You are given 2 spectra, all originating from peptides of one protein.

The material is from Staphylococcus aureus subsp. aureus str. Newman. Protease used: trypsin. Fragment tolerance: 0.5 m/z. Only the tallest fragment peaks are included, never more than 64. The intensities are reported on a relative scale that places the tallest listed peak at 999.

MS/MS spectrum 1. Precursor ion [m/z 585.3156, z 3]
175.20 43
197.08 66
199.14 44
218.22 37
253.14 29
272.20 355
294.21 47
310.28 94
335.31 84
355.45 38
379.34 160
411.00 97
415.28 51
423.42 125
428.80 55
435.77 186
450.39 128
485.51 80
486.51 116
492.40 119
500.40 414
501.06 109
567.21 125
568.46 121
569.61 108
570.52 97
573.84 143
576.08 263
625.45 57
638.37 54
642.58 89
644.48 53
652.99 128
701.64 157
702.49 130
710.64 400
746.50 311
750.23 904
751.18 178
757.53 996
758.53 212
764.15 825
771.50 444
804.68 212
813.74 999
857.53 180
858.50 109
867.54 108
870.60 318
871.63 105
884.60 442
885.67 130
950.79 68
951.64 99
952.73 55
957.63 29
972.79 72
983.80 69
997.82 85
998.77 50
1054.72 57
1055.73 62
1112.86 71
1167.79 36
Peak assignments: y3 +TSK at 335.31, y4 +D at 450.39, y5^2+ +H at 294.21, y7 +GL at 757.53, y7^2+ at 379.34, y8 +I at 870.60, y9 +I at 983.80, y9^2+ at 492.40, y10 +E at 1112.86, y14^2+ at 764.15, y15^2+ +V at 813.74, b5^2+ at 272.20, b6 +V at 642.58, b7 +E at 771.50, b8 +I at 884.60, b9 +I at 997.82, b10 +G at 1054.72, b11 +L at 1167.79, b12^2+ +H at 652.99, b13^2+ +D at 710.64, b6-NH3 at 625.45, b8-NH3 at 867.54, b13-H2O^2+ at 701.64, y8^2+ or b12^3+ at 435.77, b15^2+ or y15-H2O^2+ at 804.68, y7 isotope at 758.53, y8 isotope at 871.63, b8 isotope at 885.67, b9 isotope at 998.77
Suggested sequence: KVGEEVEIIGLHDTSK
Probability: 0.99

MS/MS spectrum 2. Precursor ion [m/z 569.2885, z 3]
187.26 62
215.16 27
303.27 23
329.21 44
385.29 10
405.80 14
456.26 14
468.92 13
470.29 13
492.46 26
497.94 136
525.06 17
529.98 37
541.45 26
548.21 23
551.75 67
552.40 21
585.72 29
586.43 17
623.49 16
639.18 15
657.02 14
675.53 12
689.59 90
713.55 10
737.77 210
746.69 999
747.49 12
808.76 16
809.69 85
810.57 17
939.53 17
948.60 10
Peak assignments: y2 +KR at 303.27, y7 at 939.53, y11^2+ at 689.59, y12^2+ +N at 746.69, y12^3+ at 497.94, b2 +TI at 215.16, b3 +N at 329.21, a2 at 187.26, y12-H2O^2+ or y12-NH3^2+ at 737.77
Suggested sequence: TINTSHIEYQTDKR
Probability: 0.99

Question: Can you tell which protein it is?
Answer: Elongation factor Tu (tuf, A6QEK0).

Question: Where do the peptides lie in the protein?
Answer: TINTSHIEYQTDKR (62-75), KVGEEVEIIGLHDTSK (238-253).

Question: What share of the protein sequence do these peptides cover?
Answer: A total of 30 of 394 residues (8%).